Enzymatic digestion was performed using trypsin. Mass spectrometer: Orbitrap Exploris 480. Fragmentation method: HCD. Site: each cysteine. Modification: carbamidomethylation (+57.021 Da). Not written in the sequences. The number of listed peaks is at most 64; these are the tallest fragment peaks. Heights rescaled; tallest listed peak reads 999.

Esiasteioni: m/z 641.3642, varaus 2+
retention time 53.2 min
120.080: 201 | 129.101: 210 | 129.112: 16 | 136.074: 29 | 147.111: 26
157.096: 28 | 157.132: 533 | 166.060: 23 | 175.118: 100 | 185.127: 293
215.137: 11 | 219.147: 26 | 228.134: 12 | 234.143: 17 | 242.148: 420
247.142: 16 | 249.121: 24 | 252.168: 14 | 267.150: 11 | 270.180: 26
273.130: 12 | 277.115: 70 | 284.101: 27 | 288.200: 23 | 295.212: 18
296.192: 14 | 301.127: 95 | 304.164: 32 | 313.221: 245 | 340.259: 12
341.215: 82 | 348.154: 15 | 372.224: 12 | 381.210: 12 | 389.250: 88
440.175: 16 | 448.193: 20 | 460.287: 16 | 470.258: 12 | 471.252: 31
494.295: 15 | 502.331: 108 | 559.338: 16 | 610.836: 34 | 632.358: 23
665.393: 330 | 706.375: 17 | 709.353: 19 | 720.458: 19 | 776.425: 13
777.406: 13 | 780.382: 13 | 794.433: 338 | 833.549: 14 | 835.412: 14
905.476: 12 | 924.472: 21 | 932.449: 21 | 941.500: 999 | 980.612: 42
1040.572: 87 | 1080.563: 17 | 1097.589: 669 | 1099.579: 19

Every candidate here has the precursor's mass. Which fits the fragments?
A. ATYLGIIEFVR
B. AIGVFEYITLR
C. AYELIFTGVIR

Which one? B, AIGVFEYITLR. b and y ions with a match: 1 for A, 14 for B and 2 for C.

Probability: 99%
Fragment assignments: 941.500 [y_7]; 1097.589 [y_9]; 157.132 [a_2]; 242.148 [b_3]; 794.433 [y_6]; 665.393 [y_5]; 185.127 [b_2]; 313.221 [a_4]; 129.101 [int(GV-CO)]; 120.080 [immonium F]; 502.331 [y_4]; 175.118 [y_1]; 389.250 [y_3]; 1040.572 [y_8]; 341.215 [b_4]; 277.115 [int(FE)]; 304.164 [int(GVF)]; 471.252 [y_7++]; 136.074 [immonium Y]; 157.096 [int(GV)]; 270.180 [int(IGV)]; 219.147 [int(VF-CO)]; 249.121 [int(FE-CO)]; 288.200 [y_2]; 632.358 [prec-H2O++]; 924.472 [y_7-NH3]; 1080.563 [y_9-NH3]; 247.142 [int(VF)]; 440.175 [int(FEY)]; 129.112 [immonium R]; 776.425 [y_6-H2O]; 777.406 [y_6-NH3]; 780.382 [b_7]; 372.224 [y_3-NH3]; 215.137 [int(IT)]